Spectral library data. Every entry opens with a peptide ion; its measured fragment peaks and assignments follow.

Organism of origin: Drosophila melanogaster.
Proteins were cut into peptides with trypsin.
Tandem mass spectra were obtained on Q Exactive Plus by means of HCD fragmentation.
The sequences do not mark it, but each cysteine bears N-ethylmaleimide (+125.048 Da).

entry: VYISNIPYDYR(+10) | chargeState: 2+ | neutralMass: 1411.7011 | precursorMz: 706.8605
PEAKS
1198.670(9)
1150.578(36) (y9)
1109.539(3)
1037.493(66) (y8)
1036.496(5)
1028.566(10)
1027.558(3)
1006.523(4)
975.450(4)
962.474(3)
950.461(17) (y7)
933.432(3) (y7-NH3)
915.481(5)
907.455(8)
836.419(14) (y6)
723.334(100) (y5)
722.333(6)
690.384(6) (b6)
645.359(3)
599.839(8)
591.313(3)
577.299(7) (b5)
560.272(5) (b5-NH3)
559.290(3) (b5-H2O)
542.262(6)
514.786(3)
428.250(3) (internal ISNI)
414.235(3)
400.255(4)
383.265(3)
376.223(8) (b3)
355.270(3)
348.191(42) (y2)
331.198(11)
325.187(5) (internal NIP)
315.166(13) (internal ISN)
284.197(11)
277.154(4) (internal YI)
263.139(63) (b2)
252.180(8)
249.160(6) (internal YI-CO)
244.093(3)
235.144(57) (a2)
228.134(3) (internal NI)
213.160(12)
202.082(5) (internal SN)
201.123(7) (internal IS)
200.139(6) (internal NI-CO)
193.098(6)
185.165(17)
185.128(5) (y1)
175.119(3)
173.129(3) (internal IS-CO)
169.097(9)
155.127(4)
147.113(6)
141.102(5)
137.117(20)
136.076(49) (Y immonium)
129.103(8)
120.081(21)
115.277(3)
110.072(5)
102.055(4)
Reliability: firm

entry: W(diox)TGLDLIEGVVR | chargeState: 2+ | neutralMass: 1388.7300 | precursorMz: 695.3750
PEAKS
1171.668(11) (y11)
1161.698(3)
1070.621(63) (y10)
1048.615(5)
1013.599(15) (y9)
949.548(4)
918.506(3)
900.515(100) (y8)
785.488(43) (y7)
755.442(3)
732.406(7)
718.341(6) (b6)
700.330(5) (b6-H2O)
690.345(3) (a6)
672.405(66) (y6)
651.335(3)
605.257(7) (b5)
589.306(3)
588.229(5)
587.247(4) (b5-H2O)
559.320(76) (y5)
538.251(11)
510.256(8)
490.230(6) (b4)
473.203(6)
462.235(11) (a4)
430.278(41) (y4)
425.167(15)
387.188(5) (internal TGLD)
377.146(32) (b3)
373.256(3) (y3)
360.119(8)
359.135(15) (b3-H2O)
342.109(16)
341.219(4)
320.124(37) (b2)
310.140(6)
303.098(5)
302.114(8) (b2-H2O)
292.129(24) (a2)
286.139(5) (internal GLD)
285.087(4)
282.145(8)
275.102(4)
274.188(16) (y2)
257.092(6)
229.119(3) (internal LD)
228.134(6)
219.077(3)
202.050(10)
200.140(7)
191.082(16) (a1)
175.119(18) (y1)
174.055(29)
163.087(6)
146.060(7)
143.118(3)
136.076(13)
129.066(7)
120.081(8)
120.045(3)
118.957(4)
100.057(6)
97.241(4)
Reliability: good

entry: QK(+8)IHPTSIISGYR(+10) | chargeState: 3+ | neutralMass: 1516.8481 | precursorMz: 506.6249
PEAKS
1003.546(9) (y9)
906.492(8) (y8)
896.509(22) (b8-NH3)
878.498(9)
869.383(18)
824.325(10)
805.445(31) (y7)
783.430(28) (b7-NH3)
782.350(14)
765.417(5)
737.293(7)
718.412(10) (y6)
673.335(14)
670.350(22)
667.323(18)
622.265(8)
605.329(57) (y5)
520.255(17)
515.319(7) (b4)
502.276(17) (y9++)
500.621(29) (precursor-H2O+++)
498.291(11) (b4-NH3)
497.309(9) (b4-H2O)
494.617(16)
492.245(100) (y4)
491.244(6)
489.258(19)
475.196(7)
470.295(6)
448.761(6) (b8-NH3++)
448.267(9) (b8-H2O++)
434.761(14)
434.269(7)
426.189(12)
425.755(6)
405.212(20) (y3)
403.661(7)
382.718(6)
348.208(7) (b6-H2O++)
339.693(6)
335.139(9)
334.167(5)
307.144(9)
303.168(8) (y5++)
274.188(6)
251.150(13) (internal IH)
247.165(5) (b2-H2O)
231.098(6)
214.082(8)
213.087(12)
203.103(6)
203.066(6)
201.124(6) (internal SI)
185.128(9) (y1)
175.119(12)
173.129(8) (internal SI-CO)
171.113(8)
145.061(11) (internal SG)
143.118(14)
137.117(11)
136.076(7) (Y immonium)
120.081(9)
117.066(9) (internal SG-CO)
110.072(14) (H immonium)
Reliability: firm

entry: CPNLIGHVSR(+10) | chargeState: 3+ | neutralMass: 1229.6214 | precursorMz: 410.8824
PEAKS
682.391(27)
678.392(21) (y6)
672.410(16)
671.420(14)
666.358(23)
635.322(42)
592.299(13)
591.293(10)
579.325(22)
565.308(55) (y5)
557.377(40)
525.339(31)
522.239(16)
501.790(21) (y9++)
466.241(12)
458.309(43)
453.263(14) (y8++)
436.236(9)
429.249(9)
404.878(23) (precursor-H2O+++)
401.712(13)
396.242(9) (y7++)
378.226(66)
371.228(32) (y3)
345.225(31)
341.699(11)
339.700(18) (y6++)
334.862(41) (y9+++)
326.117(11) (b2)
325.187(12) (internal PNL)
316.166(10)
298.212(19)
294.181(17)
283.158(21) (y5++)
281.096(11)
272.159(15) (y2)
267.116(18)
262.119(44)
254.647(22) (y4++)
246.157(10)
245.092(10)
228.135(12)
225.123(12)
217.097(12)
215.139(16)
212.103(17)
212.038(19)
203.118(10)
201.069(35) (a1)
200.139(18)
199.181(19)
197.129(16)
187.071(23)
185.127(33) (y1)
175.119(15)
159.077(37)
141.066(23)
136.076(10)
129.102(10)
128.107(42)
120.081(77)
110.072(34) (H immonium)
97.239(9)
86.097(100) (L/I immonium)
Reliability: firm

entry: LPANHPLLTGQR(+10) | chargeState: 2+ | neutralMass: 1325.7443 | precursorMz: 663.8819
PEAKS
1116.617(15) (y10)
1106.575(5)
1099.539(4)
1045.579(9) (y9)
963.434(16)
931.535(18) (y8)
794.477(100) (y7)
793.474(7)
743.423(3) (b7)
697.424(4) (y6)
655.368(44) (precursor-NH3++)
654.876(25) (precursor-H2O++)
654.329(7)
653.817(5)
646.365(5)
624.795(3)
619.321(4)
618.822(3)
607.338(74) (y11++)
606.841(4)
600.348(4)
599.290(12)
598.826(7) (y11-NH3++)
584.340(5) (y5)
558.812(17) (y10++)
553.791(28)
553.289(9)
552.789(4)
550.274(12)
536.284(3)
533.284(32) (b5)
523.294(12) (y9++)
516.256(3) (b5-NH3)
515.272(4) (b5-H2O)
505.289(20) (a5)
488.264(3)
471.256(8) (y4)
466.271(10) (y8++)
464.333(8)
457.266(4) (y8-H2O++)
420.199(11) (internal PANH)
396.225(11) (b4)
392.205(5)
370.208(4) (y3)
323.147(3) (internal ANH)
300.167(6)
283.140(6) (internal PAN)
282.181(3) (b3)
264.171(7) (b3-H2O)
252.180(5)
252.110(6) (internal NH)
227.176(3) (internal LL)
211.144(10) (b2)
199.181(9) (internal LL-CO)
191.085(3)
185.128(11) (y1)
183.149(8) (a2)
175.119(3)
155.127(3)
137.117(27)
136.076(3)
129.103(9)
110.072(8) (H immonium)
97.239(4)
Reliability: firm